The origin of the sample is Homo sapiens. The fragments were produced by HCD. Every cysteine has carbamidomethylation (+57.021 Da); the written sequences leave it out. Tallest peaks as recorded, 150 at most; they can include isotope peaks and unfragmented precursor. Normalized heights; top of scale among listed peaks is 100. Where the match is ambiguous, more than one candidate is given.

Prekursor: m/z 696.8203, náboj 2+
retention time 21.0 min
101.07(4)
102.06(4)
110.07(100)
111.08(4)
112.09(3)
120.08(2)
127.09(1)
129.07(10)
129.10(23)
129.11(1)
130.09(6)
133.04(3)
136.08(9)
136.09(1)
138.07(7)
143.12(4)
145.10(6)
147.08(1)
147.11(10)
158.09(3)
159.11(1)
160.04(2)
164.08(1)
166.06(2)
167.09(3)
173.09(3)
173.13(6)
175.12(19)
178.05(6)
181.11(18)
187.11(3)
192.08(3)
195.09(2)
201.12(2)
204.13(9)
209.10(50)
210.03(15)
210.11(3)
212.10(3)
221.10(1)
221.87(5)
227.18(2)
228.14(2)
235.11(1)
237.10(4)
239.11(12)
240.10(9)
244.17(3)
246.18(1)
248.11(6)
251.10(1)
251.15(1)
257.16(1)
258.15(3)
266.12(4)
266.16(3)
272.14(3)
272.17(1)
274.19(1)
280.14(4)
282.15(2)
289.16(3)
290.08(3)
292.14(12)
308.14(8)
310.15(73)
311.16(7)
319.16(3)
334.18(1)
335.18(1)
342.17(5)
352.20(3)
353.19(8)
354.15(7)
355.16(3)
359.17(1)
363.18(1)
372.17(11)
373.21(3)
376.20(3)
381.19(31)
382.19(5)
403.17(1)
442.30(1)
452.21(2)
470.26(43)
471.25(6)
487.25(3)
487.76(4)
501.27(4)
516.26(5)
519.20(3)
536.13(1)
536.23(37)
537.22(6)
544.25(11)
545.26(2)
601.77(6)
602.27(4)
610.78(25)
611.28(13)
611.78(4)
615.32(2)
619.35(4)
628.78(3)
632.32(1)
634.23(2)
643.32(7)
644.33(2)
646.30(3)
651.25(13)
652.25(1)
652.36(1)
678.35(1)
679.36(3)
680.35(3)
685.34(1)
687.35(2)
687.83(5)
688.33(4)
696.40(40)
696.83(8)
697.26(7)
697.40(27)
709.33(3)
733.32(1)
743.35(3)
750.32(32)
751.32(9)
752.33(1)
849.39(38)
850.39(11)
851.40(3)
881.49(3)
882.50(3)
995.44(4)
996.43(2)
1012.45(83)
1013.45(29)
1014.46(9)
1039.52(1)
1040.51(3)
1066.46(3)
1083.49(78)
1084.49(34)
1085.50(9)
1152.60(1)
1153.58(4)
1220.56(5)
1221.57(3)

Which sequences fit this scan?
TAHAYVVDCSNR, probability 99%

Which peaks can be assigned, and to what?
110.07 [imm H], 111.08 [imm H isotope], 112.09 [imm R-NH3], 129.11 [imm R], 133.04 [imm C(cam)], 136.08 [imm Y], 145.10 [a2], 158.09 [y1-NH3], 173.09 [b2], 175.12 [y1], 181.11 [AH-CO internal], 209.10 [AH internal], 210.11 [AH internal isotope], 272.14 [y2-NH3], 280.14 [AHA internal], 282.15 [a3], 289.16 [y2], 292.14 [b3-H2O], 310.15 [b3], 311.16 [b3 isotope], 353.19 [a4], 359.17 [y3-NH3], 363.18 [b4-H2O], 376.20 [y3], 381.19 [b4], 382.19 [b4 isotope], 516.26 [a5], 519.20 [y4-NH3], 536.23 [y4], 537.22 [y4 isotope], 544.25 [b5], 545.26 [b5 isotope], 601.77 [y10-H2O^2], 602.27 [y10-H2O^2 isotope], 610.78 [y10^2], 611.28 [y10^2 isotope], 611.78 [y10^2 2nd isotope], 615.32 [a6], 634.23 [y5-NH3], 643.32 [b6], 651.25 [y5], 652.25 [y5 isotope], 696.83 [precursor^2], 750.32 [y6], 751.32 [y6 isotope], 752.33 [y6 2nd isotope], 849.39 [y7], 850.39 [y7 isotope], 851.40 [y7 2nd isotope], 1012.45 [y8], 1013.45 [y8 isotope], 1014.46 [y8 2nd isotope], 1066.46 [y9-NH3], 1083.49 [y9], 1084.49 [y9 isotope], 1085.50 [y9 2nd isotope], 1220.56 [y10], 1221.57 [y10 isotope]

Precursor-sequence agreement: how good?
theoretical_mz=696.8199; error=+0.6 ppm.